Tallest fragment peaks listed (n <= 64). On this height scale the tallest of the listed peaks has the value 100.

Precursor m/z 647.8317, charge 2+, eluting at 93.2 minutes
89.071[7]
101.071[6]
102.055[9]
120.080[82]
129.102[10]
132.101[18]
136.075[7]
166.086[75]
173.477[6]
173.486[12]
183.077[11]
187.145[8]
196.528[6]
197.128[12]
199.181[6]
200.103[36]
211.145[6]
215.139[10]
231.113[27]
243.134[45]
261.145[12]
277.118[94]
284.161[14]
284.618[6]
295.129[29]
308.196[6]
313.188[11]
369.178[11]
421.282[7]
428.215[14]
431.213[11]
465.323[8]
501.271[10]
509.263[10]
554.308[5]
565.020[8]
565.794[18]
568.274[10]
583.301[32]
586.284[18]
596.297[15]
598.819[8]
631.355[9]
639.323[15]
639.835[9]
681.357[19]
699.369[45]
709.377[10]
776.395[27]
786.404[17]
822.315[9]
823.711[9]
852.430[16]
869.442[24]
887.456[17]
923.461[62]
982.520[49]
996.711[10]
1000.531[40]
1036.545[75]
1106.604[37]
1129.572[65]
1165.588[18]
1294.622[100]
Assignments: y1 +F (166.086), y2 +E (295.129), y4 +TI (509.263), y5 +S (596.297), y6 +L (709.377), b2 +AQ (200.103), b3 +I (313.188), b4 +D (428.215), b6 +GT (586.284), b7 +L (699.369), b8 +S (786.404), b9 +T (887.456), b10 +I (1000.531), b11 +E (1129.572), y2-H2O (277.118), b2-NH3 (183.077), b6-H2O (568.274), b7-H2O (681.357), b9-H2O (869.442), b10-H2O (982.520), precursor-NH3 2+ (639.323), internal TL-CO (187.145), internal TL-H2O (197.128), internal TL (215.139), internal IE (243.134), internal STIE (431.213), imm. Q (101.071), imm. E (102.055), imm. F (120.080)
Best match: AQIDGTLSTIEF
How sure: 99%
Elemental formula: C57H91N13O21
Theoretical neutral mass: 1293.6452 Da
Cleavages seen: 9 of 11
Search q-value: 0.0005
Measured neutral mass: 1293.649 Da
Stretches of unproven order: A1-Q2, G5-T6

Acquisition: The material is from Homo sapiens. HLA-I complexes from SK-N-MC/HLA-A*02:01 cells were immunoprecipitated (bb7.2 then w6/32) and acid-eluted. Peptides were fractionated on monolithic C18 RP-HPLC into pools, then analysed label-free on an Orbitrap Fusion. Sample details: run type: fraction series; strain: SK-N-MC expressing HLA-A*02:01; material: cells; health: Ewing sarcoma; treatment: untreated; extract: HLA class I peptides (bb7.2 immunoprecipitation); fraction: 8. Undigested sample; no protease applied. Instrument of acquisition: Orbitrap Fusion.